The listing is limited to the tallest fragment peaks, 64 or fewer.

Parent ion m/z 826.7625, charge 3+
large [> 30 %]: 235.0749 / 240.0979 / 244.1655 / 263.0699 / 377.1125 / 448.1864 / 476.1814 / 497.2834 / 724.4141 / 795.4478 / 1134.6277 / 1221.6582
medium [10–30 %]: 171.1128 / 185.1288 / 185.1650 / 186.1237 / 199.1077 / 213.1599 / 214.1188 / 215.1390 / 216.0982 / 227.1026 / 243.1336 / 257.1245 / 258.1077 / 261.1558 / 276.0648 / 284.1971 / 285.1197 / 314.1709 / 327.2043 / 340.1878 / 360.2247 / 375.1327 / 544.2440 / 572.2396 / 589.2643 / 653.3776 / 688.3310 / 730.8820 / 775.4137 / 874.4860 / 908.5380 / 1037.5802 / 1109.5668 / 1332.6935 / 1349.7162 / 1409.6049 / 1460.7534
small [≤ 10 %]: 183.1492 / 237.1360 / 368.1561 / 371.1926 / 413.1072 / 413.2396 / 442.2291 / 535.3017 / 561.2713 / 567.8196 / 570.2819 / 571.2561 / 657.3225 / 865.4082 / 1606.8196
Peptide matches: {"TC[+57.0215]N[+0.9840]VLVALEQQSPEIAAGVHVNK": 0.40}
Identified fragments: 171.1128 is internal VA; 185.1288 is internal AL; 185.1650 is internal VL-28; 186.1237 is internal VN-28; 199.1077 is internal PE-28; 213.1599 is internal VL; 214.1188 is internal VN; 215.1390 is internal LE-28; 216.0982 is internal QS; 227.1026 is internal PE; 237.1360 is internal VH; 240.0979 is internal EQ-18; 243.1336 is internal LE; 257.1245 is internal QQ; 258.1077 is internal EQ; 261.1558 is y2; 276.0648 is internal C[+57.0215]N[+0.9840]; 284.1971 is internal LVA; 314.1709 is internal ALE; 340.1878 is internal PEI; 360.2247 is y3; 371.1926 is internal LEQ; 375.1327 is internal C[+57.0215]N[+0.9840]V; 377.1125 is b3; 413.2396 is internal VALE; 442.2291 is internal ALEQ; 448.1864 is a4; 476.1814 is b4; 497.2834 is y4; 561.2713 is a5; 567.8196 is y11^2; 571.2561 is b5-18; 572.2396 is b5-17; 589.2643 is b5; 653.3776 is y6; 688.3310 is b6; 724.4141 is y7; 730.8820 is y14-17^2; 795.4478 is y8; 908.5380 is y9; 1037.5802 is y10; 1109.5668 is b21^2; 1134.6277 is y11; 1221.6582 is y12; 1332.6935 is y13-17; 1349.7162 is y13; 1460.7534 is y14-17; 1606.8196 is y15

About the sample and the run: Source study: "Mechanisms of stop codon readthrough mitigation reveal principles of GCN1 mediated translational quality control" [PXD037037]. Organisms in this study: Caenorhabditis elegans and Homo sapiens. enzyme=trypsin. Acquired on Q Exactive HF with HCD.